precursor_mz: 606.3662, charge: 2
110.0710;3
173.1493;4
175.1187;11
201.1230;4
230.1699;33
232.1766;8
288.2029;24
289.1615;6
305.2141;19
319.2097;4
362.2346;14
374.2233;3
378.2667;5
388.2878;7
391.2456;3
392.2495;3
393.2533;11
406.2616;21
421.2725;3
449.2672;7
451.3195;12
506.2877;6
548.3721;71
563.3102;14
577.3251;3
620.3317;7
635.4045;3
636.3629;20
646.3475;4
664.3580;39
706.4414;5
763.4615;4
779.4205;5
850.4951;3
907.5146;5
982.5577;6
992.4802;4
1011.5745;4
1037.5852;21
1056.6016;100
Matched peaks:
y1 +K[TMTpro]	451.3195
y2 +P	548.3721
y4 +GT	706.4414
y5 +G	763.4615
y6 +S	850.4951
b1 +[TMTpro]-G	362.2346
b2 +S	449.2672
b3 +G	506.2877
b4 +G	563.3102
b5 +T	664.3580
b5-H2O	646.3475
a2	421.2725
a5	636.3629
cleaved tag	305.2141
Putative IDs:
1) [TMTpro]-GSGGTPK[TMTpro] 99%
Modifications: a TMTpro tag on the N-terminus and a TMTpro tag on K7
Molecular formula: C40[13C]14H92N10[15N]4O16
Calculated monoisotopic mass: 1210.7167 Da
Share of listed intensity explained: 42%
Bonds covered: 6 of 6
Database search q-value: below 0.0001
Protein match: Cap-specific mRNA (nucleoside-2'-O-)-methyltransferase 1 (Cmtr1, Q9DBC3)
Neutral mass: 1210.718 Da
Order taken from the database: none

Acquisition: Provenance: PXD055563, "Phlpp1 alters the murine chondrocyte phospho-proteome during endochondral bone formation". The material is from Mus musculus. Recorded for this sample: material: chondrocytes; extract: total protein (unenriched); fraction: 06. The digesting enzyme was trypsin. Instrument: Orbitrap Fusion Lumos.